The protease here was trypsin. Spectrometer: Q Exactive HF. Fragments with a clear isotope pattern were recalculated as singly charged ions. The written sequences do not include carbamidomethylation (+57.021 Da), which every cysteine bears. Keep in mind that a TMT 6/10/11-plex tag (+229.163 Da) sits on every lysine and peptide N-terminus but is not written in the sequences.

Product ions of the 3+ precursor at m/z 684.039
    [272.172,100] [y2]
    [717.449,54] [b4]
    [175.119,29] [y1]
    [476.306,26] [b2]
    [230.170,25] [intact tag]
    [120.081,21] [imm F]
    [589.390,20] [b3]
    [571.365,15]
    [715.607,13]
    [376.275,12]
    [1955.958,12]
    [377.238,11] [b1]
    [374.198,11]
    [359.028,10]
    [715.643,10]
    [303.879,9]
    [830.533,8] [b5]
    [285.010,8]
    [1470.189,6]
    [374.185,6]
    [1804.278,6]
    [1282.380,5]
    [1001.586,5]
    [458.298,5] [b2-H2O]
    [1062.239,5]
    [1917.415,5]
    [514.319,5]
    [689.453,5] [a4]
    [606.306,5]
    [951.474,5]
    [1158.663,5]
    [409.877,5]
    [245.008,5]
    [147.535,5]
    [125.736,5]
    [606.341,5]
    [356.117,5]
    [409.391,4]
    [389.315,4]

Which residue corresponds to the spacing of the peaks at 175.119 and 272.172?
The distance between the peaks is 97.053, which fits the residue mass of proline (P), 97.053.

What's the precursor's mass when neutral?
2049.095 Da = 3 × (m/z − 1.00728).

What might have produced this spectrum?
FVLQLLELFDSEDPR, 99%

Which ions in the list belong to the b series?
b1, b2, b3, b4 and b5.

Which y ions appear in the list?
y1 and y2.

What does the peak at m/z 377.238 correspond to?
The peak at m/z 377.238 belongs to b1, i.e. the first residue (F), charge 1+.

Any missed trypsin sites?
No missed cleavages.